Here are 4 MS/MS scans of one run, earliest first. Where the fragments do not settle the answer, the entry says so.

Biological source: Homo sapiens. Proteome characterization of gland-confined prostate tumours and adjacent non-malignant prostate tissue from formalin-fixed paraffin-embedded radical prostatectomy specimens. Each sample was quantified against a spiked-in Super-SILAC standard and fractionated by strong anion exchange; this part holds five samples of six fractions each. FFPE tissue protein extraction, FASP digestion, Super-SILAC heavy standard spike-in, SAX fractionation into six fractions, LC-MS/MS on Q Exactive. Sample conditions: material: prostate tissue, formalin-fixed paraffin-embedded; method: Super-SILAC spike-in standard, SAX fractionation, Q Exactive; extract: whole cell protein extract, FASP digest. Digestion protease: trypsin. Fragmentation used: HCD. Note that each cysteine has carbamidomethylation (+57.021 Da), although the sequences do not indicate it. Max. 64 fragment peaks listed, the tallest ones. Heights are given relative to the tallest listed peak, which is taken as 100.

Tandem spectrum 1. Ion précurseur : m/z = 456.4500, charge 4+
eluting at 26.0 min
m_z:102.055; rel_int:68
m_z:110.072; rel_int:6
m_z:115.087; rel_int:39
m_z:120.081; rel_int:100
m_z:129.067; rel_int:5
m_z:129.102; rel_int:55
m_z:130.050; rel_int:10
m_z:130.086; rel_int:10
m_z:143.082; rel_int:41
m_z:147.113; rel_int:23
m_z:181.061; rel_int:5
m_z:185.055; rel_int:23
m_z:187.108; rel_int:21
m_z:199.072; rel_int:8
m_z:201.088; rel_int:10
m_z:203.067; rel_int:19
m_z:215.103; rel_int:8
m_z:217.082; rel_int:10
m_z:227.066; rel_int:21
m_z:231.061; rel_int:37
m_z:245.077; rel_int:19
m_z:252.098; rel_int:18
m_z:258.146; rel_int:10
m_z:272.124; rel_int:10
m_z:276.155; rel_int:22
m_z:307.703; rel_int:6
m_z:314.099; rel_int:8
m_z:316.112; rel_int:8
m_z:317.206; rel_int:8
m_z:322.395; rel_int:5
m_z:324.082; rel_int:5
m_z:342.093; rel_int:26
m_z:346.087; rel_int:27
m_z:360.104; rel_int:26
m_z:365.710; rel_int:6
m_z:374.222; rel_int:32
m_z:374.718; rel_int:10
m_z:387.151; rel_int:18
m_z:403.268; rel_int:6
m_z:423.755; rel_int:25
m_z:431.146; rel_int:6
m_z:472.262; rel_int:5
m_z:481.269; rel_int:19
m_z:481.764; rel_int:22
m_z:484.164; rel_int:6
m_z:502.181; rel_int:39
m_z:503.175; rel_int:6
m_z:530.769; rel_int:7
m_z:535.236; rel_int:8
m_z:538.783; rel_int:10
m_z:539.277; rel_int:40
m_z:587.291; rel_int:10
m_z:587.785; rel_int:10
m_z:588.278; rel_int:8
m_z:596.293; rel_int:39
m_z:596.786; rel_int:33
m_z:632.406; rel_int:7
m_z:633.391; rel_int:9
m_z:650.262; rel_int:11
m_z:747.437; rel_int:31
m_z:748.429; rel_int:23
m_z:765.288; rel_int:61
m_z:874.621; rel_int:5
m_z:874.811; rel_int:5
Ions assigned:
- 147.11: y(1) +K
- 403.27: y(3) +KQ
- 632.41: y(5) +TK
- 747.44: y(6) +D
- 374.22: y(6)(2+)
- 423.76: y(7)(2+) +V
- 481.27: y(8)(2+) +D
- 538.78: y(9)(2+) +D
- 596.29: y(10)(2+) +D
- 143.08: b(2) +AA
- 272.12: b(3) +E
- 387.15: b(4) +D
- 502.18: b(5) +D
- 129.10: y(1)-H2O
- 130.09: y(1)-NH3
- 258.15: y(2)-NH3
- 307.70: y(5)-H2O(2+)
- 365.71: y(6)-NH3(2+)
- 472.26: y(8)-H2O(2+)
- 587.29: y(10)-H2O(2+)
- 587.79: y(10)-NH3(2+)
- 484.16: b(5)-H2O
- 115.09: a(2)
- 316.11: int(AED)
- 342.09: int(EDD-H2O)
- 346.09: int(DDD)
- 360.10: int(EDD)
- 102.06: E immonium
Call: AAEDDEDDDVDTKKQK isolated at M+1
Conf.: low
Competing matches: AAEDDEDDDVDTKKQ[Deamidated]K, very low
A deamidated peptide is hard to tell from a heavier isotope of the unmodified one.

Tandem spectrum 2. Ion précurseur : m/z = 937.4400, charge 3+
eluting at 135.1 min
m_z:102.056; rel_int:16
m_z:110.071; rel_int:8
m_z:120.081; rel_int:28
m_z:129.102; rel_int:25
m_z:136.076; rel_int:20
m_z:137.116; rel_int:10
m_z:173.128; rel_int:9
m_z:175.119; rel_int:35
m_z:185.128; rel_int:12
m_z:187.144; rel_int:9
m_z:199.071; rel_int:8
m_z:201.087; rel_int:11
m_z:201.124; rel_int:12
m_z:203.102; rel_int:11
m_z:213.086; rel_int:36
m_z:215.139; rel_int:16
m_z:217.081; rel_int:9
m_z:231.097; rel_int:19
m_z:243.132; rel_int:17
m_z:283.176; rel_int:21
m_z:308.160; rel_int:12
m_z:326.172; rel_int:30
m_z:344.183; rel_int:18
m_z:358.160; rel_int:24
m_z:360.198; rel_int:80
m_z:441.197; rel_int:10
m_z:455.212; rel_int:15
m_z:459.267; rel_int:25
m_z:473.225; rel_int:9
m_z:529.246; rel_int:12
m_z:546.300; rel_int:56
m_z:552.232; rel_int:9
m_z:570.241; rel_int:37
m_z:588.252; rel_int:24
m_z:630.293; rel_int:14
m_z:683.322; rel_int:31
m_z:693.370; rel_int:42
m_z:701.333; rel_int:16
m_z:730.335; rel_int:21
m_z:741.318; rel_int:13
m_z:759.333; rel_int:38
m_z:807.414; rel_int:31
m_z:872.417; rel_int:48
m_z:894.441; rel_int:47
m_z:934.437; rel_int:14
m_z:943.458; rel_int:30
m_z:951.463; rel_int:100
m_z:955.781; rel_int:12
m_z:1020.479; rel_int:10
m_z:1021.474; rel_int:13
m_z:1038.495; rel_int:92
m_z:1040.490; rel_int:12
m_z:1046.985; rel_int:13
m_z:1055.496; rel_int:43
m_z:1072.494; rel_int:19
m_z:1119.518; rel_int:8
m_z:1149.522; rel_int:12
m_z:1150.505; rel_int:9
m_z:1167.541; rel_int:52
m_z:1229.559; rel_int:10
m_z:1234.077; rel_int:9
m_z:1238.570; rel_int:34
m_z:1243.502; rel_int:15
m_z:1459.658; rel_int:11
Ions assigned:
- 175.12: y(1) +R
- 360.20: y(3) +GQ
- 459.27: y(4) +V
- 546.30: y(5) +S
- 693.37: y(6) +F
- 807.41: y(7) +N
- 894.44: y(8) +S
- 951.46: y(9) +G
- 1038.50: y(10) +S
- 1167.54: y(11) +E
- 1238.57: y(12) +A
- 1055.50: y(20)(2+)
- 1234.08: y(23)(2+) +EDL
- 231.10: b(2) +ET
- 344.18: b(3) +I
- 473.23: b(4) +E
- 588.25: b(5) +D
- 701.33: b(6) +L
- 1229.56: b(11)
- 1459.66: b(13) +TE
- 730.34: b(13)(2+)
- 934.44: y(9)-NH3
- 1020.48: y(10)-H2O
- 1021.47: y(10)-NH3
- 1149.52: y(11)-H2O
- 1150.51: y(11)-NH3
- 1046.99: y(20)-NH3(2+)
- 213.09: b(2)-H2O
- 326.17: b(3)-H2O
- 455.21: b(4)-H2O
- 570.24: b(5)-H2O
- 683.32: b(6)-H2O
- 102.06: a(1)
- 203.10: a(2)
- 185.13: int(LA)
- 187.14: int(TI-CO)
- 199.07: int(DT-H2O)
- 201.09: int(AE)
- 215.14: int(TI)
- 217.08: int(DT)
- 243.13: int(IE)
- 283.18: int(PGK)
- 358.16: int(IED)
- 529.25: int(PGKMD)
- 630.29: int(PGKMDT)
- 120.08: F immonium
Call: ETIEDLPGKMDTELAESGSNFSVGQR
Conf.: high
Precursor mass error: -3.4 ppm

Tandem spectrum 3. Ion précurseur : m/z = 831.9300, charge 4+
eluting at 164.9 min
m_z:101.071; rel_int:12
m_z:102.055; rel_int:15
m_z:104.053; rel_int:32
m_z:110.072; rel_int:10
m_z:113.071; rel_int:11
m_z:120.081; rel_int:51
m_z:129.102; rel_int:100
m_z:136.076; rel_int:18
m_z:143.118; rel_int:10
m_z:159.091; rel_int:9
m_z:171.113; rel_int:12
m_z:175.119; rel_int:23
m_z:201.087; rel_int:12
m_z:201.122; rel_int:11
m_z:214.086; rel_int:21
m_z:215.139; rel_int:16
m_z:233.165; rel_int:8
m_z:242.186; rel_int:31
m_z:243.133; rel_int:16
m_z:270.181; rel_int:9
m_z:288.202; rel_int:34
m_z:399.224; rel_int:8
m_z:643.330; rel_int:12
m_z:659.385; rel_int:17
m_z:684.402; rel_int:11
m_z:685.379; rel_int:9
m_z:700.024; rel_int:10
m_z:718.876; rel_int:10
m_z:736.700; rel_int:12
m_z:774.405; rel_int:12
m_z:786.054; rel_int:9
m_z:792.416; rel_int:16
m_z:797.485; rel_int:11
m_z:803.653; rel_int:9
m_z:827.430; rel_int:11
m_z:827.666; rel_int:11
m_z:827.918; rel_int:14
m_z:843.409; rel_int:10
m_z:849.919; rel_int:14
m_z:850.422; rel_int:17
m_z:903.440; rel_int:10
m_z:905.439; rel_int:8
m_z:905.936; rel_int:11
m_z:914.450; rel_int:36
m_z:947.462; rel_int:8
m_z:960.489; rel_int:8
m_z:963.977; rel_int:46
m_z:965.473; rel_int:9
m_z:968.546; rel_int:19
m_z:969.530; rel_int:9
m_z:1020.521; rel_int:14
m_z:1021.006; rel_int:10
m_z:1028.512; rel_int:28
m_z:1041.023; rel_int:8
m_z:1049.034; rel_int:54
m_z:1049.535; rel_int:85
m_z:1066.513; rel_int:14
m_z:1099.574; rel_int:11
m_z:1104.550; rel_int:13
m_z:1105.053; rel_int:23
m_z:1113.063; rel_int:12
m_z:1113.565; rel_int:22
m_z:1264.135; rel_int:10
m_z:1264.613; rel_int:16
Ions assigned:
- 175.12: y(1) +R
- 659.39: y(5)
- 774.41: y(6) +D
- 903.44: y(7) +E
- 1066.51: y(8) +Y
- 718.88: y(11)(2+) +KNK
- 792.42: y(12)(2+) +F
- 849.92: y(13)(2+) +D
- 914.45: y(14)(2+) +E
- 963.98: y(15)(2+) +V
- 1020.52: y(16)(2+) +L
- 1049.03: y(17)(2+) +G
- 1113.06: y(18)(2+) +Q
- 786.05: y(19)(3+) +M
- 1264.14: y(21)(2+) +GN
- 947.46: y(24)(3+) +AEL
- 242.19: b(2) +LK
- 684.40: b(6)
- 797.49: b(7) +L
- 968.55: b(9) +GN
- 1099.57: b(10) +M
- 905.44: y(14)-H2O(2+)
- 905.94: y(14)-NH3(2+)
- 1104.55: y(18)-NH3(2+)
- 827.43: p-NH3(4+)
- 143.12: int(LG-CO)
- 171.11: int(LG)
- 201.09: int(EA)
- 215.14: int(LE-CO)
- 243.13: int(LE)
- 270.18: int(GLV)
- 399.22: int(GLVE)
- 101.07: Q immonium
- 102.06: E immonium
- 104.05: M immonium
- 120.08: F immonium
- 136.08: Y immonium
- 850.42: y(13)(2+) 13C
- 1049.54: y(17)(2+) 13C
- 1105.05: y(18)-NH3(2+) 13C
- 1113.57: y(18)(2+) 13C
Call: LKLEAELGNMQGLVEDFKNKYEDEINKR isolated at M+1
Conf.: medium
Competing matches: LKLEAELGNMQ[Deamidated]GLVEDFKNKYEDEINKR, very low; LKLEAELGN[Deamidated]MQGLVEDFKNKYEDEINKR, very low

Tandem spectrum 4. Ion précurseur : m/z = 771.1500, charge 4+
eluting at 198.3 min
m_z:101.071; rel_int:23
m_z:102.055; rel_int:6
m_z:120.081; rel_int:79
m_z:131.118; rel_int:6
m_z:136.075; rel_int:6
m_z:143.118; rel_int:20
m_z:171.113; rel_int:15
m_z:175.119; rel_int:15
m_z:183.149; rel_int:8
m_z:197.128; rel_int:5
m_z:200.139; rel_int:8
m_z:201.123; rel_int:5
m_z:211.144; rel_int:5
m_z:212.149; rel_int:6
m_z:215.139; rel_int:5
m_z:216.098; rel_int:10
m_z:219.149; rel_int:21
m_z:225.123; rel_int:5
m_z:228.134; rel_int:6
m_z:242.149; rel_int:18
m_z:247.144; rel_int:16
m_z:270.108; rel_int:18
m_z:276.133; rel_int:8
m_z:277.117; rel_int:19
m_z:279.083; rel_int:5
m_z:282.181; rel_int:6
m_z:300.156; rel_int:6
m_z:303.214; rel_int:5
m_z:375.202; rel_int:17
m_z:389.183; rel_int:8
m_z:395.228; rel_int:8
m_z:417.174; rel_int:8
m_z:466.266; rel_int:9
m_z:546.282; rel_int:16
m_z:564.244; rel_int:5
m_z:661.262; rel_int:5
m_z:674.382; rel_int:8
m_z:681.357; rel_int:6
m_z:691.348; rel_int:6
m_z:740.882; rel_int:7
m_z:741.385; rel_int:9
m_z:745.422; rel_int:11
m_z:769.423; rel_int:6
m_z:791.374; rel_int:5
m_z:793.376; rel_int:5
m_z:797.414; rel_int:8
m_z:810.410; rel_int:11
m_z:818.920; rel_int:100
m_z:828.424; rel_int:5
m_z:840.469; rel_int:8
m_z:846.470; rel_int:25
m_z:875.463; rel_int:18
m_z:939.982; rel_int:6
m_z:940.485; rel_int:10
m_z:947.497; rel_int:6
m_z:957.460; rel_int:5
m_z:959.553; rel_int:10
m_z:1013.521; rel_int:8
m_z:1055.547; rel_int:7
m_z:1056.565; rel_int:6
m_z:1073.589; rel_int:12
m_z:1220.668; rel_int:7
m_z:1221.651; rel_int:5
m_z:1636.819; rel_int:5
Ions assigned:
- 175.12: y(1) +R
- 303.21: y(2) +K
- 674.38: y(5) +EEI
- 745.42: y(6) +A
- 846.47: y(7) +T
- 959.55: y(8) +L
- 1073.59: y(9) +N
- 1220.67: y(10) +F
- 1636.82: y(14)
- 818.92: y(14)(2+)
- 546.28: y(14)(3+)
- 875.46: y(15)(2+) +L
- 939.98: y(16)(2+) +E
- 1013.52: y(17)(2+) +F
- 247.14: b(2) +VF
- 375.20: b(3) +Q
- 769.42: b(7)
- 840.47: b(8) +A
- 1055.55: b(10) +SQ
- 200.14: y(3)-NH3(2+)
- 1056.57: y(9)-NH3
- 810.41: y(14)-NH3(2+)
- 219.15: a(2)
- 183.15: int(PL-CO)
- 197.13: int(LT-H2O)
- 211.14: int(PL)
- 215.14: int(LT)
- 216.10: int(SQ)
- 228.13: int(NL)
- 270.11: int(PGD)
- 276.13: int(FQ)
- 277.12: int(FE)
- 282.18: int(PLA)
- 395.23: int(PSPL)
- 417.17: int(PGDF)
- 466.27: int(PSPLA)
- 564.24: int(PGDFF)
- 101.07: Q immonium
- 102.06: E immonium
- 120.08: F immonium
- 940.49: y(16)(2+) 13C
Call: VFQPSPLASQFELPGDFFNLTAEEIKR isolated at M+1
Conf.: fairly high